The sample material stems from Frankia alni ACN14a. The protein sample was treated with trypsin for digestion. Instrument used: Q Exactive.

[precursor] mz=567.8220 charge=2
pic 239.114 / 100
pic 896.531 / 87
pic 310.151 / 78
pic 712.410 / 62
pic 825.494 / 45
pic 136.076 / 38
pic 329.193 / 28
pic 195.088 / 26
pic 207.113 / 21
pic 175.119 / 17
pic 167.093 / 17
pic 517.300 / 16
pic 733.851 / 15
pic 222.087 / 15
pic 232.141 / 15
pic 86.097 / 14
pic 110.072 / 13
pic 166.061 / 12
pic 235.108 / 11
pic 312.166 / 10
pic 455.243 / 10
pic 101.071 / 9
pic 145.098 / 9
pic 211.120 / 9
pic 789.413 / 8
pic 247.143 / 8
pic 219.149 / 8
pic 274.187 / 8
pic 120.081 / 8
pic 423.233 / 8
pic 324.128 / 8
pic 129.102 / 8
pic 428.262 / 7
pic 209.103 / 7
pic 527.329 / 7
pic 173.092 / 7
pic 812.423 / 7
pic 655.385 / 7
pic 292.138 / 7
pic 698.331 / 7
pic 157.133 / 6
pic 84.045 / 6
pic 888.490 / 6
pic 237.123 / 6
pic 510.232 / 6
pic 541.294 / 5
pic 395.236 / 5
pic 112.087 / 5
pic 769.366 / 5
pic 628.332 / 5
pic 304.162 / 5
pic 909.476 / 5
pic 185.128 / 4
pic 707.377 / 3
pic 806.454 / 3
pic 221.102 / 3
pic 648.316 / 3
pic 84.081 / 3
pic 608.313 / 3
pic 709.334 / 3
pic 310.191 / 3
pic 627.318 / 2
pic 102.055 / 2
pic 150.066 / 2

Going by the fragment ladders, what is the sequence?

The precursor, m/z 567.8220 with charge state 2+, has neutral mass 1133.629 Da.

y series, read from the C-terminus, beginning at water plus a proton (19.018):
y1 175.119: +156.101 = R
y2 232.141: +57.022 = G
y3 329.193: +97.052 = P
y4 428.262: +99.069 = V
y5 527.329: +99.067 = V
y6 655.385: +128.056 = Q
y7 712.410: +57.025 = G
y8 825.494: +113.084 = L/I
y9 896.531: +71.037 = A
MH+ minus the last y ion: 238.11 = a gap consistent with H + T

b series, read from the N-terminus, beginning at a proton (1.007):
b2 239.114: +238.107 = a gap consistent with H + T
b3 310.151: +71.037 = A
b4 423.233: +113.082 = L/I
b6 608.313: +185.080 = a gap consistent with A + N, or G + Q
b7 707.377: +99.064 = V
b8 806.454: +99.077 = V
Gap from the last b ion to MH+ - H2O: 310.17 = a gap that this step does not resolve

From these steps alone: <gap 238.107>ALGQVVPGR. L is written for L/I.

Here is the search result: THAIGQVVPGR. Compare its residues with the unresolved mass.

TH accounts for the 238.107 gap (calc. 238.107).
Peptide mass: 1133.631 Da (calculated).

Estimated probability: 0.99
Annotation: 175.119 (y1); 232.141 (y2); 329.193 (y3); 428.262 (y4); 527.329 (y5); 655.385 (y6); 712.410 (y7); 825.494 (y8); 896.531 (y9); 517.300 (y10²⁺); 239.114 (b2); 310.151 (b3); 423.233 (b4); 608.313 (b6); 707.377 (b7); 806.454 (b8); 312.166 (y3-NH3); 221.102 (b2-H2O); 292.138 (b3-H2O); 211.120 (a2); 157.133 (AI-CO internal); 185.128 (AI internal); 209.103 (HA internal); 84.045 (imm Q-NH3); 86.097 (imm L/I); 101.071 (imm Q); 110.072 (imm H); 112.087 (imm R-NH3)